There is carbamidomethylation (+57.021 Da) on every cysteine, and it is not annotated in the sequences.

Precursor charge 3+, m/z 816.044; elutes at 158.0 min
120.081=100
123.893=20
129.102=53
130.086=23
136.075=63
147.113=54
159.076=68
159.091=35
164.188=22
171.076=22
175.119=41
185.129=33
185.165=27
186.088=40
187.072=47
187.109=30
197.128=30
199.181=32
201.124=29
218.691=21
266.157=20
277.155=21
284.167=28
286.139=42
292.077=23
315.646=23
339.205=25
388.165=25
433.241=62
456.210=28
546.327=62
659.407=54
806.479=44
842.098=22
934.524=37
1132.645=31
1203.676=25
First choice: ADVSTICMGQACSMGAFLLSAGAK
Confidence in the match: 90%
Modifications: only the fixed ones; Formula: C101H168N28O34S4; Theoretical neutral mass: 2445.1161 Da; Matched intensity: 60%; Backbone bonds with an ion: 8 of 23; Protein match: ATP-dependent Clp protease proteolytic subunit (clpP, B4EU53); Residues: 99-122; Organism: Proteus mirabilis; Measured neutral mass: 2445.110 Da; Order taken from the database: A1-D2, S4-M14, G15-A16, S20-A23
Interpreted peaks: 120.081 imm. F, 129.102 y1-18, 130.086 y1-17, 147.113 y1, 159.076 a2, 186.088 GQ internal, 187.072 b2, 187.109 VS internal, 201.124 y2-17, 286.139 b3, 292.077 CM internal, 388.165 MGQA internal, 433.241 y5, 456.210 b5-18, 546.327 y6, 659.407 y7, 806.479 y8, 934.524 y10

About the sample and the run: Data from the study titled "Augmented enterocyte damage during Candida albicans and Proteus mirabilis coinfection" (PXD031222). The study covers Candida albicans and Proteus mirabilis HI4320. Recorded for this sample: strain: HI4320; medium: KBM cell culture medium; treatment: none (unconditioned medium); time: 5 h. Digestion of the proteins employed trypsin. Analysis was carried out on Q Exactive HF.